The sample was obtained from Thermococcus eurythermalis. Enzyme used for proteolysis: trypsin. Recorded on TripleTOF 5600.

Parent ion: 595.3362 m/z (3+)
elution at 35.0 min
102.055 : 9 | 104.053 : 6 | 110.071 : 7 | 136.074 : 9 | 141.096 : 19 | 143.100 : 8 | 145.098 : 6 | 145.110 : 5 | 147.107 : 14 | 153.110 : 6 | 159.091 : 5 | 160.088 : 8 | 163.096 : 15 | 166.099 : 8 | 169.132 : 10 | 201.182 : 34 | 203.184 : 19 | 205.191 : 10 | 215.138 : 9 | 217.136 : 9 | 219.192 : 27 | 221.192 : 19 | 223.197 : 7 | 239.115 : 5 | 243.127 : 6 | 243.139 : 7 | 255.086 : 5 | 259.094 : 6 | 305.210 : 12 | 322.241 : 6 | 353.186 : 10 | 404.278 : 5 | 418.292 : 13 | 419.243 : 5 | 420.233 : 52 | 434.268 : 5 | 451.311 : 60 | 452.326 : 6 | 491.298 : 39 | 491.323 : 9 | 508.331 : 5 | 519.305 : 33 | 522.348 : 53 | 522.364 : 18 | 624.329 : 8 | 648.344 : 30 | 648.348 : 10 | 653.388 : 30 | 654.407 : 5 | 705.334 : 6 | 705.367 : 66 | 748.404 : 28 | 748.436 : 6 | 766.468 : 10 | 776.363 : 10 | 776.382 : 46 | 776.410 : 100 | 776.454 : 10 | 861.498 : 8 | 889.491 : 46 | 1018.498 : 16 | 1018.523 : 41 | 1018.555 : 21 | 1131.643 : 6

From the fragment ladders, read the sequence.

The precursor, m/z 595.3362 with charge state 3+, has neutral mass 1782.987 Da.

y series, read from the C-terminus, starting from water plus a proton (19.018):
y1 451.311: +432.293 = K(+304.21)
y2 522.348: +71.037 = A
y3 653.388: +131.040 = M
y4 766.468: +113.080 = L/I
Subtracting the last y ion from MH+: 1017.53 = an unread stretch

The b series is read from the N-terminus and starts from a proton (1.007):
b1 420.233: +419.226 = D with the terminal +304.21
b2 519.305: +99.072 = V
b3 648.348: +129.043 = E
b4 705.367: +57.019 = G
b5 776.410: +71.043 = A
b6 889.491: +113.081 = L/I
b7 1018.523: +129.032 = E

Peptide match (itraq8)-DVEGALELMAK(itraq8); calc. mass 1783.001 Da. Note that the steps do not separate L from I.

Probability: 0.99
Labelled peaks: immonium E (102.055), immonium M (104.053), tag ion (305.210), b1 (420.233), y1 (451.311), b2 (519.305), y2 (522.348), b3 (648.348), y3 (653.388), b4 (705.367), a5 (748.404), y4 (766.468), b5 (776.410), b6 (889.491), b7 (1018.523)